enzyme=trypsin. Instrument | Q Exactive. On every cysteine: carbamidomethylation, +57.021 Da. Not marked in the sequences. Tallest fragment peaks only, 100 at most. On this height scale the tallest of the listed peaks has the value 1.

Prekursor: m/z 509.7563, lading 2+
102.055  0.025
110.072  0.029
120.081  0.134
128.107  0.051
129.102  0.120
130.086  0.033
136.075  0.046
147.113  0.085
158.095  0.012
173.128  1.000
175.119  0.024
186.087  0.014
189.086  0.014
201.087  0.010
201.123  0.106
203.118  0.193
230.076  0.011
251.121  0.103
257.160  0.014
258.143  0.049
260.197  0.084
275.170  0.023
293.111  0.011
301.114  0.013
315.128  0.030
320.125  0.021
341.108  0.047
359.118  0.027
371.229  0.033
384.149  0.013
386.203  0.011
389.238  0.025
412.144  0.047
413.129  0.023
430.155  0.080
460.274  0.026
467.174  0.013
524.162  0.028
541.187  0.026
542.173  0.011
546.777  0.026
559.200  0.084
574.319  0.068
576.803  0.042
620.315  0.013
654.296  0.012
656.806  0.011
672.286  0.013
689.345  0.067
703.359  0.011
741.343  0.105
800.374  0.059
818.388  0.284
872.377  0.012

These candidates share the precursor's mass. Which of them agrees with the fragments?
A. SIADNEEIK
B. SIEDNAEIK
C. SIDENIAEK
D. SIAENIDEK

Best fit: B
Matched b and y ions stand at 5 for A, 8 for B, 6 for C and 3 for D.

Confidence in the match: 99%
Explained peaks:
ion	m/z
a2	173.128
y7	818.388
y1-H2O	129.102
b2	201.123
y1	147.113
y2	260.197
int(EDNA)	430.155
y5	574.319
y6	689.345
y7-H2O	800.374
int(EDN-H2O)	341.108
y1-NH3	130.086
y3-H2O	371.229
int(NAE)	315.128
int(EDN)	359.118
y4	460.274
E immonium	102.055
y3	389.238
int(NA)	186.087
int(DNA)	301.114
int(DN)	230.076
int(AE)	201.087